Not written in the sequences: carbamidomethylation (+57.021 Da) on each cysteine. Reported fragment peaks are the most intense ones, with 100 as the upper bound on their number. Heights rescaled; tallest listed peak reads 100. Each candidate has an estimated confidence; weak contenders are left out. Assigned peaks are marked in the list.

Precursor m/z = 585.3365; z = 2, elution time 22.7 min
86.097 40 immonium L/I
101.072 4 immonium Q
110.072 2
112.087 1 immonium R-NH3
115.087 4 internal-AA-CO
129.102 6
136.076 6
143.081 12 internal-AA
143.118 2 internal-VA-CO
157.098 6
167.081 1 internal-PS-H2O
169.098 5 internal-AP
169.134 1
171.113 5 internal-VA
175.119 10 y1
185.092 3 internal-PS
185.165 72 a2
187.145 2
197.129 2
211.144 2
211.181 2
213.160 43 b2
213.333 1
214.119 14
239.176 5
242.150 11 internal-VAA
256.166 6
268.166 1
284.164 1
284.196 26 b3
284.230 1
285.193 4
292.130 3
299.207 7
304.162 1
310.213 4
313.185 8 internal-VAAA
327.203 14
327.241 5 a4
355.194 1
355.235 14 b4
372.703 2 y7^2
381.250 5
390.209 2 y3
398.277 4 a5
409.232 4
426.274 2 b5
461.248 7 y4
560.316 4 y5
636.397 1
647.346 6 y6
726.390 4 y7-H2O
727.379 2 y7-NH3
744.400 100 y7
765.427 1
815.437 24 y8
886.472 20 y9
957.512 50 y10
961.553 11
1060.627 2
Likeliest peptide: LVAAAPSVASQR (0.99)
Formula: C50H88N16O16; Precursor error: +1.7 ppm; Share of listed intensity explained: 81%; Bond coverage: 9 of 11; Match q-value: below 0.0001
Further peaks fit a co-eluting peptide: VGGSTYQVPVEVKPHR [z=3] - 157.098 is b2; 214.119 is b3; 409.232 is y3; 636.397 is y5; 961.553 is y8; 1060.627 is y9

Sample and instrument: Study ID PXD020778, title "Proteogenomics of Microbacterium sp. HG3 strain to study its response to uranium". Sampled organism(s): Microbacterium sp. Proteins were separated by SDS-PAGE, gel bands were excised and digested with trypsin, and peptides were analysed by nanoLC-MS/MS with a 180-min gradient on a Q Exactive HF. Digestion enzyme: trypsin. The measurements were made on Q Exactive HF.